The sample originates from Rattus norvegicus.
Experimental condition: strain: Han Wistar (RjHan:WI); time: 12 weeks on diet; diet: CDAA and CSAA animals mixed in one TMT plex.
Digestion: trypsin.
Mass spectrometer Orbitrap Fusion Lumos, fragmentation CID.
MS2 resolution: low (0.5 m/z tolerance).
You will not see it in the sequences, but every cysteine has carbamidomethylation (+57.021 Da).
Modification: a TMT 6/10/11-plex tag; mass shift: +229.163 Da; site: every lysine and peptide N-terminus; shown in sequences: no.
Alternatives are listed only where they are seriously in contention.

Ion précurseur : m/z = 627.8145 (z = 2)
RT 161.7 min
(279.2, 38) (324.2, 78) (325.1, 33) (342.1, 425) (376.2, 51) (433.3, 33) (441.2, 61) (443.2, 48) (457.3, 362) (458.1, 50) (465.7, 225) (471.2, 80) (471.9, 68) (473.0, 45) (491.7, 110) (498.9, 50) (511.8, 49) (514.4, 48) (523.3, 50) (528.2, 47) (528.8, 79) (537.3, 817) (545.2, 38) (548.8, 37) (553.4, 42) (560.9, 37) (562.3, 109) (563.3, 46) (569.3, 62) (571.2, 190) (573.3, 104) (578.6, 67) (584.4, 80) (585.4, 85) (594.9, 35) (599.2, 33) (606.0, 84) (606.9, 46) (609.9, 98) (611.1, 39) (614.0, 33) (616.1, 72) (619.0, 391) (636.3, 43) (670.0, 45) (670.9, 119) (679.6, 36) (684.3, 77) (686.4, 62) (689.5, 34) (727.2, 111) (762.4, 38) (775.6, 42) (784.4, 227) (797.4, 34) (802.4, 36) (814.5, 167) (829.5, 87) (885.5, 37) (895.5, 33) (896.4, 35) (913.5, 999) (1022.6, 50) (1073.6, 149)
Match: EVLDQVCY, 0.99
Molecular formula: C52[13C]4H88N11[15N]O18S
Calculated monoisotopic mass: 1253.6165 Da
Bonds covered: 5 of 7
Protein match: Splicing factor 3A subunit 1 (Sf3a1, D3ZQM0)
Protein's organism: Rattus norvegicus
Neutral mass: 1253.614 Da
Stretches of unproven order: E1-L3
Annotation:
324.2	y2-H2O
342.1	y2
441.2	y3
553.4	b3-H2O
569.3	y4
571.2	b3
619.0	parent-H2O(2+)
684.3	y5
686.4	b4
814.5	b5
895.5	b6-H2O
913.5	b6
1073.6	b7